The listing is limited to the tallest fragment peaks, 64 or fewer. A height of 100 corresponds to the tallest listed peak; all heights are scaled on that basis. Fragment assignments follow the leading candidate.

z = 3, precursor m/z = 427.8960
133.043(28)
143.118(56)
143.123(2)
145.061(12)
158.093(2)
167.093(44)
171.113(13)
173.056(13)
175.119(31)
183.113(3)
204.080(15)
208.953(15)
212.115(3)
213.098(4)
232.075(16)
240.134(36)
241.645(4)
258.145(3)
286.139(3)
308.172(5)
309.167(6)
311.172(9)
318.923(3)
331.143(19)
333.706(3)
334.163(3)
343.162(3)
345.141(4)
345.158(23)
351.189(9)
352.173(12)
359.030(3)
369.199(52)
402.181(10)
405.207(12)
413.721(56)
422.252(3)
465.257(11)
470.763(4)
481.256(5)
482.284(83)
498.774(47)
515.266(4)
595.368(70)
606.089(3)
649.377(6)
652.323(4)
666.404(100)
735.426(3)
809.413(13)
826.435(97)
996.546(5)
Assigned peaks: y1 (175.119) | y2 (369.199) | y3 (482.284) | y3²⁺ (241.645) | y4 (595.368) | y5 (666.404) | y5²⁺ (333.706) | y6 (826.435) | y6²⁺ (413.721) | y8 (996.546) | y8²⁺ (498.774) | b2 (173.056) | b3 (286.139) | b4 (343.162) | y1-NH3 (158.093) | y2-H2O (351.189) | y2-NH3 (352.173) | y3-NH3 (465.257) | y5-NH3 (649.377) | y6-NH3 (809.413) | y6-NH3²⁺ (405.207) | a2 (145.061) | a3 (258.145) | internal-GL-CO (143.118) | internal-GL (171.113) | internal-C[Carbamidomethyl]A-CO (204.080) | internal-C[Carbamidomethyl]A (232.075) | internal-IH[Carbamidomethyl] (308.172) | internal-GLC[Carbamidomethyl] (331.143) | internal-LC[Carbamidomethyl]A (345.158) | internal-GLC[Carbamidomethyl]A (402.181) | imm C(cam) (133.043)
Peptide candidates: {"DGLGLC[Carbamidomethyl]ALIH[Carbamidomethyl]R": "probable"}
PTMs: carbamidomethylation on C6 and carbamidomethylation on H10
Calculated monoisotopic mass: 1280.6659 Da
Precursor error: +0.2 ppm
Source protein: Alpha-actinin-2 (Actn2, Q9JI91)
Precursor neutral mass: 1280.666 Da
Order not fixed by the main ion series: D1-G2

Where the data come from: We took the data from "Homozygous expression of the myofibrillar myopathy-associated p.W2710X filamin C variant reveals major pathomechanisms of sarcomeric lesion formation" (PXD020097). The biological source of the sample is Mus musculus. Sample conditions: material: soleus muscle fiber sarcoplasm, laser-microdissected; extract: tryptic digest. Enzyme used for proteolysis: trypsin. Instrument: Q Exactive.